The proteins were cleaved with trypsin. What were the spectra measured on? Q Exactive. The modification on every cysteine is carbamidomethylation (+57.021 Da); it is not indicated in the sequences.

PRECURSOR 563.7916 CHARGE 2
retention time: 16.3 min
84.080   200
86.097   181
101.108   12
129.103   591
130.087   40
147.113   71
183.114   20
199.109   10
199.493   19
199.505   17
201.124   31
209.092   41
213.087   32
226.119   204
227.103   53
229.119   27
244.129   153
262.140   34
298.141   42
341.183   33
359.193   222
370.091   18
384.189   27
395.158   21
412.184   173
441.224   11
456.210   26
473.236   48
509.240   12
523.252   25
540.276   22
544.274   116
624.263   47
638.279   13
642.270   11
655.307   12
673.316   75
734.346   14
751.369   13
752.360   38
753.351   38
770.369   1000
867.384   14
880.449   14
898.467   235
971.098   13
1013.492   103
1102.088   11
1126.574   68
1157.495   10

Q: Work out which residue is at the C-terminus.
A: Lysine (K)

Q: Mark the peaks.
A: y_1 +K at 147.113 | y_2 +D at 262.140 | y_3 +P at 359.193 | y_4 +N at 473.236 | y_5 +A at 544.274 | y_6 +E at 673.316 | y_7 +P at 770.369 | y_8 +K at 898.467 | y_9 +D at 1013.492 | b_2 +ID at 229.119 | y_1-H2O at 129.103 | y_1-NH3 at 130.087 | y_2-H2O at 244.129 | y_3-H2O at 341.183 | y_4-NH3 at 456.210 | y_6-H2O at 655.307 | y_7-H2O at 752.360 | y_8-H2O at 880.449 | y_8-NH3²⁺ at 441.224 | b_7-NH3 at 751.369 | a_2 at 201.124 | parent at 1126.574 | int(PE-CO) at 199.109 | int(PE-H2O) at 209.092 | int(PD) at 213.087 | int(PE) at 227.103 | int(PEA) at 298.141 | int(PEAN) at 412.184 | int(PEANP) at 509.240 | int(PEANPD) at 624.263 | imm K-NH3 at 84.080 | imm L/I at 86.097 | imm K at 101.108

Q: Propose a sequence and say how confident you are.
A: IDKPEANPDK
Estimated confidence: near certain

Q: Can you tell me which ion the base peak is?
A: m/z 770.369 is due to y_7, that is, the last 7 residues (PEANPDK), charge 1+.

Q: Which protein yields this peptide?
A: Translation initiation factor IF-2 (infB, A0AAE6IRQ9, Treponema phagedenis), residues 491 to 500 (other genes whose proteins hold it: 1).

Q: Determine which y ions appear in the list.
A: y1, y2, y3, y4, y5, y6, y7, y8 and y9.

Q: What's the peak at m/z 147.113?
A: m/z 147.113 represents y_1, namely the last residue (K), charge 1+.